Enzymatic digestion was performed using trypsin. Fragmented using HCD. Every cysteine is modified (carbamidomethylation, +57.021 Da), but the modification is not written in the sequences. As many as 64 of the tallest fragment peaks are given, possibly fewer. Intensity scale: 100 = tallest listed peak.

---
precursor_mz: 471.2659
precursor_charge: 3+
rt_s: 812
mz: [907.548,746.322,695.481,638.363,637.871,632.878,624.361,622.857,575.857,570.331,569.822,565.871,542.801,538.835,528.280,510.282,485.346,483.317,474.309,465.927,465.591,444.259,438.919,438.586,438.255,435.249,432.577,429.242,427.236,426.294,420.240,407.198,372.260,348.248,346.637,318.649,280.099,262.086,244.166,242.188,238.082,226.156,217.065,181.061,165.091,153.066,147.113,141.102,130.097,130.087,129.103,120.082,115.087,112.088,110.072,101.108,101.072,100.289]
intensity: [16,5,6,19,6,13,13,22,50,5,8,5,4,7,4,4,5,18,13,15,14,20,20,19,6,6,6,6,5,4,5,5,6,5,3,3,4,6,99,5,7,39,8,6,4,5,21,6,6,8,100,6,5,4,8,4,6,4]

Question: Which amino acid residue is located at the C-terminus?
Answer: Lysine (K)

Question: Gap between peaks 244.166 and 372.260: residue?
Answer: Between the peaks lies a gap of 128.094, matching lysine (K), for which the residue mass is 128.095.

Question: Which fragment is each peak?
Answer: 101.072 Q immonium, 101.108 K immonium, 112.088 R-NH3 immonium, 129.103 y(1)-H2O, 130.087 y(1)-NH3, 147.113 y(1), 226.156 y(2)-H2O, 244.166 y(2), 262.086 b(2), 348.248 y(6)^2, 372.260 y(3), 426.294 y(7)^2, 465.591 precursor-NH3^3, 465.927 precursor-NH3^3+i, 483.317 y(8)^2, 485.346 y(4), 538.835 y(9)-NH3^2, 575.857 y(10)^2, 624.361 y(11)-NH3^2, 632.878 y(11)^2, 695.481 y(6)

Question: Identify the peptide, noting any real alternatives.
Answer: M(ox)NGQNRPLIKPK, probability 99%

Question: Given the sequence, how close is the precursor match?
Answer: That is an error of -0.5 ppm, since the calculated m/z is 471.2661.

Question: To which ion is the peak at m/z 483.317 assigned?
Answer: m/z 483.317 is due to y(8)^2, that is, the last 8 residues (NRPLIKPK), charge 2+.

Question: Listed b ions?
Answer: b2.